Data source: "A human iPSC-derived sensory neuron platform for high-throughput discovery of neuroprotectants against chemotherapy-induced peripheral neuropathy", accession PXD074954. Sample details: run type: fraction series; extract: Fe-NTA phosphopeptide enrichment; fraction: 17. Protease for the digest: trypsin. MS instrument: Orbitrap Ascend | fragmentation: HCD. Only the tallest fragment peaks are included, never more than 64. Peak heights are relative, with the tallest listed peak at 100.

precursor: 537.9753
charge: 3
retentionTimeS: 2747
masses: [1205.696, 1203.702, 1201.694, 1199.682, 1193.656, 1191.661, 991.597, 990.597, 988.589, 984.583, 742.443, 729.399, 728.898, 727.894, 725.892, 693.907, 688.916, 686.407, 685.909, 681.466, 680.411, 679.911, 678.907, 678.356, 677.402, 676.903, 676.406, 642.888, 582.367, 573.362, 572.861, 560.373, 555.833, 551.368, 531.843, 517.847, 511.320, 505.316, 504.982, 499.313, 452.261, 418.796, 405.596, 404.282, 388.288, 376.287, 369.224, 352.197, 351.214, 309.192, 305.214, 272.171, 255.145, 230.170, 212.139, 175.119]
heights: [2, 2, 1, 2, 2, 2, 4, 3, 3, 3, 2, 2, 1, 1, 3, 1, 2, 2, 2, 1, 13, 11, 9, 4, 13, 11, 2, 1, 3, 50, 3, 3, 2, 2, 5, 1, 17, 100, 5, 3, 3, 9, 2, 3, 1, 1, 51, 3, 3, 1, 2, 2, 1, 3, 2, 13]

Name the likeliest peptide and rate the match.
{"[+304.2071]-VK[+304.2071]PET[+79.9663]PPR": 0.99}

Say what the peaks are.
prec-98^3 505.316
y3 369.224
b5-98^2 573.362
y1 175.119
b2^2 418.796
b4^2 531.843
y6-98 678.356
y3-18 351.214
b1 404.282
y4-98 452.261
y3-17 352.197
y2 272.171
tag ion 305.214
y7-98^2 555.833
y2-17 255.145
a1 376.287